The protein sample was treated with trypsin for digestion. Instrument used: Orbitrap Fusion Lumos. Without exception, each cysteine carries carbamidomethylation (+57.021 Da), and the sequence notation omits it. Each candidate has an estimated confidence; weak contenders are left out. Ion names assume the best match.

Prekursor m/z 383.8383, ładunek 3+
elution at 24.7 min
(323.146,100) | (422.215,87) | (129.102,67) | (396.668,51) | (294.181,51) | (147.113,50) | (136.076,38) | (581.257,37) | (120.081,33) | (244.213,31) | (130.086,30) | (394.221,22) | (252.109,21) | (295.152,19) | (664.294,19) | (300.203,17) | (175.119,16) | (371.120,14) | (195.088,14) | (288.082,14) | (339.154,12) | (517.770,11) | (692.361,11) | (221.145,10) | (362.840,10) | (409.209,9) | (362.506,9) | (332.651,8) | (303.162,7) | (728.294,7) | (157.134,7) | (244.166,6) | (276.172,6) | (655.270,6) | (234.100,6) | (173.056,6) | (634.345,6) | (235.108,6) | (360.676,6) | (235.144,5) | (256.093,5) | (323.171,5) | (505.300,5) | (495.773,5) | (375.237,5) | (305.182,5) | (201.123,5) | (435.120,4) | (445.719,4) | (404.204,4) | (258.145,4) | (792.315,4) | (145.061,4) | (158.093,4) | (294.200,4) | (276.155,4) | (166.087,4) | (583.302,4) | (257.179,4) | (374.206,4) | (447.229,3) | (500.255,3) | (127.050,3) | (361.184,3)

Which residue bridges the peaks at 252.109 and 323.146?
Peak-to-peak difference 71.037; matches alanine (A), residue mass 71.037.

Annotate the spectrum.
147.11 = y1, 294.18 = y2, 409.21 = y3, 581.26 = y5, 728.29 = y6, 195.09 = b2, 252.11 = b3, 323.15 = b4, 422.22 = b5, 129.10 = y1-18, 130.09 = y1-17, 276.17 = y2-18, 664.29 = y6-64, 234.10 = b3-18, 404.20 = b5-18, 295.15 = a4, 394.22 = a5, 362.51 = prec-64^3, 145.06 = internal GD-28, 173.06 = internal GD, 288.08 = internal GDD, 435.12 = internal M[+15.9949]GDD, 120.08 = imm. F, 362.84 = prec-64^3+i

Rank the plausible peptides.
HGGAVM[+15.9949]GDDFK
Estimated probability: 99%

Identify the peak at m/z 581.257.
Peak at m/z 581.257, assigned y5: the last 5 residues (GDDFK), charge 1+.

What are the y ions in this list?
y1, y2, y3, y5 and y6.

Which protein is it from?
Inositol-3-phosphate synthase (EHI_070720, C4M5S9), residues 292 to 302.

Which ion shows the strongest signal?
The ion at m/z 323.146 is b4, corresponding to the first 4 residues (HGGA), charge 1+.